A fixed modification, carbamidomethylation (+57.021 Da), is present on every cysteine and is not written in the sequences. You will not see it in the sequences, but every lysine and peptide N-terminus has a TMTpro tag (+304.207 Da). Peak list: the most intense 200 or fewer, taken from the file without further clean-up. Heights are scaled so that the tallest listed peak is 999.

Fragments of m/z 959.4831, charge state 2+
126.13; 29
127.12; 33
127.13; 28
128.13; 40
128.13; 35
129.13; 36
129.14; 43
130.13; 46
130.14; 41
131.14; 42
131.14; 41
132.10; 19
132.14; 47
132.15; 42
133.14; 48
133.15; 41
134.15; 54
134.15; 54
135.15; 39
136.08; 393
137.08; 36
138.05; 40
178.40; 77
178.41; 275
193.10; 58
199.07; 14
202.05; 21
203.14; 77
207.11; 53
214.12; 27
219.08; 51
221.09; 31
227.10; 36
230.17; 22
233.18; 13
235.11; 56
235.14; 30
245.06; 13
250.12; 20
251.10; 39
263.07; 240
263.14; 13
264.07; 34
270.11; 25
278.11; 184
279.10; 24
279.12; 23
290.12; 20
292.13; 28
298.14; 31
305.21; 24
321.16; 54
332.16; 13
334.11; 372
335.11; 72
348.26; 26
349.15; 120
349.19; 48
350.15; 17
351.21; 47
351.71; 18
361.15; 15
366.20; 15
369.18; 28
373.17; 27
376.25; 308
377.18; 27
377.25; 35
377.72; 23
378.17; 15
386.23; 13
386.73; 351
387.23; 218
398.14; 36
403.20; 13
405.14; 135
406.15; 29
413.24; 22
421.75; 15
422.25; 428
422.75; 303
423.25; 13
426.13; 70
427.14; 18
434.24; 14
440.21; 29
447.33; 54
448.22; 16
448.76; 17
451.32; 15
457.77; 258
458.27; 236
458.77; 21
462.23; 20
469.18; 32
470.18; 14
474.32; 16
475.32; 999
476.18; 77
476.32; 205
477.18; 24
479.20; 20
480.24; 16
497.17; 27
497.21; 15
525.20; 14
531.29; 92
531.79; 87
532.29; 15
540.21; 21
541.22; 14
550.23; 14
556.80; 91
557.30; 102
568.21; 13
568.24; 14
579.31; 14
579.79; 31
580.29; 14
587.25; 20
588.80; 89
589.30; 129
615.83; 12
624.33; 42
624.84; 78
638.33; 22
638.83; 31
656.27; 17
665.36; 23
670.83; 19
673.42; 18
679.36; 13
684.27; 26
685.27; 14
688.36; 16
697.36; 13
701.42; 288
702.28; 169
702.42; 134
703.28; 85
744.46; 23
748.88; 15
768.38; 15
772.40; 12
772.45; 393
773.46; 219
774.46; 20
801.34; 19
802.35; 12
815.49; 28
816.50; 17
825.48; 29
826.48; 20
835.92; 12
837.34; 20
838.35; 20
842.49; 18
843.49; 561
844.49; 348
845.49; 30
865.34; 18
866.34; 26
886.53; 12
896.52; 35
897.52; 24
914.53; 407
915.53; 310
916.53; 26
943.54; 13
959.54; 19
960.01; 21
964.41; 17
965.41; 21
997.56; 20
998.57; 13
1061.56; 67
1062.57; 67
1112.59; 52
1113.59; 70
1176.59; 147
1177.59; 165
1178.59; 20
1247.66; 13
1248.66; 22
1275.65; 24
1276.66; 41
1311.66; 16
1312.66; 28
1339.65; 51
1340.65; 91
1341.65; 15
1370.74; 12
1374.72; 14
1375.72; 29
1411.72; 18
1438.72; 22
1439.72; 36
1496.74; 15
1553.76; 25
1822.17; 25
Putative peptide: AVPEAAAM(+15.99)DYVGGYAL (99%)
Mods: oxidation on M8
Chemical formula: C80[13C]7H133N17[15N]2O27S
Calculated mass: 1916.9515 Da
Error: +0.1 ppm
Backbone bonds with an ion: 12 of 15
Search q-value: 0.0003
Neutral mass: 1916.952 Da
Peptide ends: one end was not made by the enzyme
Order not shown by the fragments: P3-E4, A15-L16
What each peak is:
y2: 203.14
y3: 366.20
y5: 480.24
y6: 579.31
b1: 376.25
b2: 475.32
b4: 701.42
b5: 772.45
b6: 843.49
b7: 914.53
b8: 1061.56
b9: 1176.59
b10: 1339.65
b11: 1438.72
b6-H2O: 825.48
b7-H2O: 896.52
b8-CH4SO: 997.56
b9-CH4SO: 1112.59
b10-CH4SO: 1275.65
b11-CH4SO: 1374.72
a1: 348.26
a2: 447.33
a4: 673.42
a5: 744.46
a6: 815.49
a7: 886.53
a10: 1311.66
int(GY-CO): 193.10
int(YA-CO): 207.11
int(AAA): 214.12
int(AM(+15.99)): 219.08
int(GY): 221.09
int(PE): 227.10
int(YA): 235.11
int(YV-CO): 235.14
int(DY-CO): 251.10
int(M(+15.99)D): 263.07
int(YV): 263.14
int(GGY): 278.11
int(DY): 279.10
int(AAM(+15.99)): 290.12
int(GYA): 292.13
int(PEA): 298.14
int(AM(+15.99)D): 334.11
int(GGYA): 349.15
int(AAAM(+15.99)): 361.15
int(PEAA): 369.18
int(YVGG): 377.18
int(DYV): 378.17
int(AAM(+15.99)D): 405.14
int(M(+15.99)DY): 426.13
int(PEAAA): 440.21
int(AM(+15.99)DY): 497.17
int(M(+15.99)DYV): 525.20
int(PEAAAM(+15.99)): 587.25
imm. Y: 136.08
whole tag: 305.21
reporter: 126.13
reporter: 127.12
reporter: 127.13
reporter: 128.13
reporter: 128.13
reporter: 129.13
reporter: 129.14
reporter: 130.13
reporter: 130.14
reporter: 131.14
reporter: 131.14
reporter: 132.14
reporter: 132.15
reporter: 133.14
reporter: 133.15
reporter: 134.15
reporter: 134.15
reporter: 135.15
imm. Y isotope: 137.08
int(M(+15.99)D) isotope: 264.07
int(GGY) isotope: 279.12
int(AM(+15.99)D) isotope: 335.11
int(GGYA) isotope: 350.15
b1 isotope: 377.25
int(AAM(+15.99)D) isotope: 406.15
int(M(+15.99)DY) isotope: 427.14
b2 isotope: 476.32
b4 isotope: 702.42
b5 isotope: 773.46
b5 2nd isotope: 774.46
a6 isotope: 816.50
b6-H2O isotope: 826.48
b6 isotope: 844.49
b6 2nd isotope: 845.49
b7-H2O isotope: 897.52
b7 isotope: 915.53
b7 2nd isotope: 916.53
b8-CH4SO isotope: 998.57
b8 isotope: 1062.57
b9-CH4SO isotope: 1113.59
b9 isotope: 1177.59
b9 2nd isotope: 1178.59
b11 isotope: 1439.72

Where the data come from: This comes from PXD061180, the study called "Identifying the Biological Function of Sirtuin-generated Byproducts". This one is from Homo sapiens. Sample details: strain: HCT116; material: cell lysate; extract: soluble fraction after 48-58 °C heat gradient; multiplexed treatments: water control, O-acetyl-ADP-ribose, ADP-ribose, nicotinamide, NAD, AMP (1 mM each). Protein digestion was performed with trypsin. Instrument: Orbitrap Fusion Lumos (fragmentation by HCD).